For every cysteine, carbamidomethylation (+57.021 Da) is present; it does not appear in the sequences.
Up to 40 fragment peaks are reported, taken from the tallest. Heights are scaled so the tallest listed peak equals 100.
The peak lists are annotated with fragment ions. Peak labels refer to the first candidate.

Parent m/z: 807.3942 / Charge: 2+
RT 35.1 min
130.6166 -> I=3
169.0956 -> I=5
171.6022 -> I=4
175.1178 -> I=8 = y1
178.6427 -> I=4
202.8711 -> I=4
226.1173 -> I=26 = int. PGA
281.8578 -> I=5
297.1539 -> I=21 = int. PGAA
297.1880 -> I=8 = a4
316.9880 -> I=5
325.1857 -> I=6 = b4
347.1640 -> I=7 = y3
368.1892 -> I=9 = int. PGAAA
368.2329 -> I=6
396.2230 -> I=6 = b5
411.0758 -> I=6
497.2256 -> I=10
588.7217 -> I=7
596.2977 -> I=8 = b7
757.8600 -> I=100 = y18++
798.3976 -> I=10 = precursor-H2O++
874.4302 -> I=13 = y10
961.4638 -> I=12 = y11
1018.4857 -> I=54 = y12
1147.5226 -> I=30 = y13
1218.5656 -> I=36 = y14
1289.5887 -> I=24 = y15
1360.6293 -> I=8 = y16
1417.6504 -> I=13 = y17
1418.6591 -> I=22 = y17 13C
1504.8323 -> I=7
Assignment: VPGAAAEGSGGSGVGIGDR
Conf.: almost certain
PTMs: none | Calculated mass: 1612.7805 Da | Bond coverage: 11 of 18 | Order not fixed by the main ion series: G10-I16, G17-D18

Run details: The specimen is from Homo sapiens. Fragmentation used: HCD.